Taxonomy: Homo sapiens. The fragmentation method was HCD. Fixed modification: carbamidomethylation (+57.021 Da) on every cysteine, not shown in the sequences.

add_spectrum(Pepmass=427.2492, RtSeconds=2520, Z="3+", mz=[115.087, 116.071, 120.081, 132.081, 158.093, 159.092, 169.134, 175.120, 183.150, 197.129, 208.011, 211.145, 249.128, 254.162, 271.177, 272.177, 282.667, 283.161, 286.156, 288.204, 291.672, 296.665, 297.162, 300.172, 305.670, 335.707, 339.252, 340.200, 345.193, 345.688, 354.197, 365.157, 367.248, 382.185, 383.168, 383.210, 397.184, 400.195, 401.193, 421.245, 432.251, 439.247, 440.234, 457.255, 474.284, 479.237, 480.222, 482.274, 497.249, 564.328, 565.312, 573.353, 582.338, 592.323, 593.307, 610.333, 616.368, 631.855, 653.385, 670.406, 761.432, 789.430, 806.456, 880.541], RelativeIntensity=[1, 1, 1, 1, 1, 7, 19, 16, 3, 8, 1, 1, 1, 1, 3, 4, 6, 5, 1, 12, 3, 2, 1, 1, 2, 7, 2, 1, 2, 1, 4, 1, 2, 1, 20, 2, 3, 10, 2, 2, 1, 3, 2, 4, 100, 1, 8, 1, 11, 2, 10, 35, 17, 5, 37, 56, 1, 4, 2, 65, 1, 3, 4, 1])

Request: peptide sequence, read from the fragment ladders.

The precursor m/z of 427.2492 at charge 3+ translates to a neutral mass of 1278.726 Da.

y ions read from the C-terminal end; the starting point is water plus a proton (19.018):
y1 175.120: +156.102 = R
y2 288.204: +113.084 = L/I
y3 474.284: +186.080 = W
y4 573.353: +99.069 = V
y5 670.406: +97.053 = P
y7 880.541: +210.135 = maybe L/I + P; order not shown
Remainder from the last y ion to MH+: 399.19 = residues left unassigned

Here is the b series, read from the N-terminus and starting from a proton (1.007):
b 400.195: +399.188 = residues left unassigned
b 497.249: +97.054 = P
b 610.333: +113.084 = L/I
b 806.456: +196.123 = maybe P + V; order not shown
From the final b ion to the full peptide (MH+, water subtracted): 455.27 = residues left unassigned

These steps get as far as {399.188}PLPVWLR, leaving the gaps open. Each L may be isoleucine.

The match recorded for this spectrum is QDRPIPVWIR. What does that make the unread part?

399.188 Da is QDR, whose residues add up to 399.187.
Calculated mass 1278.720 Da; observed 1278.726 Da.

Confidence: 99%
Annotation:
  158.09 y1-17
  159.09 imm. W
  169.13 int. PV-28
  175.12 y1
  183.15 int. PI-28
  197.13 int. PV
  211.15 int. PI
  249.13 b4^2
  254.16 int. RP
  271.18 y2-17
  272.18 int. WI-28
  286.16 int. VW
  288.20 y2
  296.67 b5-18^2
  300.17 int. WI
  305.67 b5^2
  335.71 y5^2
  345.19 b6-18^2
  354.20 b6^2
  367.25 int. RPI
  382.19 b3-18
  383.17 b3-17
  383.21 int. PVW
  400.20 b3
  421.25 parent-18^3
  457.26 y3-17
  474.28 y3
  479.24 b4-18
  480.22 b4-17
  482.27 int. DRPI
  497.25 b4
  573.35 y4
  582.34 a5
  592.32 b5-18
  593.31 b5-17
  610.33 b5
  653.39 y5-17
  670.41 y5
  789.43 b7-17
  806.46 b7
  880.54 y7